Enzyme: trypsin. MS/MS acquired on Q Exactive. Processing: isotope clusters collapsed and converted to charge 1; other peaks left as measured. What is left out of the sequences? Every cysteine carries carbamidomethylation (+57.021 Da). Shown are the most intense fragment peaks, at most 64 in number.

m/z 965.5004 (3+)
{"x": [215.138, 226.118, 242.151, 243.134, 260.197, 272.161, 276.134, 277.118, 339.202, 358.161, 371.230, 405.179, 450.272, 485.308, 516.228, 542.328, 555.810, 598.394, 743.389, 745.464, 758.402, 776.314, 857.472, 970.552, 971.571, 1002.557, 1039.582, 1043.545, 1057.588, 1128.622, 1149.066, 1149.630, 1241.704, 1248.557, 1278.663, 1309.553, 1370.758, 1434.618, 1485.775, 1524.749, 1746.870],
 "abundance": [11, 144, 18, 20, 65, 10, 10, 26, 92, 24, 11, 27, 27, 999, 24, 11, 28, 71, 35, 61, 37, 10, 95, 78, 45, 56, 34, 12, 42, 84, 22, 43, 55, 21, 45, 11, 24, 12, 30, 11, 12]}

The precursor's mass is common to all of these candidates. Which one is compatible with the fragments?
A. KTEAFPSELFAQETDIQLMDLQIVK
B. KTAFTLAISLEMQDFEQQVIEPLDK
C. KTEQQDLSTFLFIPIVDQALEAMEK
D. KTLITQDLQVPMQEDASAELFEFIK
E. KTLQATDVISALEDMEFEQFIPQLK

E, peptide KTLQATDVISALEDMEFEQFIPQLK. Number of matched b and y ions: 0 for A, 0 for B, 0 for C, 1 for D and 19 for E.

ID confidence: secure
Fragment assignments:
- 215.138: int. TL
- 226.118: int. PQ
- 242.151: int. LQ
- 243.134: int. LE
- 260.197: y2
- 272.161: int. ISA
- 276.134: int. QF
- 277.118: int. EF
- 339.202: int. IPQ
- 358.161: int. LED
- 371.230: y3-NH3
- 405.179: int. FEQ
- 485.308: y4
- 542.328: b5
- 555.810: b11-H2O 2+
- 598.394: y5
- 743.389: b14 2+
- 745.464: y6
- 758.402: b7
- 857.472: b8
- 970.552: b9
- 1002.557: y8
- 1039.582: b10-H2O
- 1057.588: b10
- 1128.622: b11
- 1149.066: b20 2+
- 1149.630: y9
- 1241.704: b12
- 1278.663: y10
- 1370.758: b13
- 1485.775: b14
- 1524.749: y12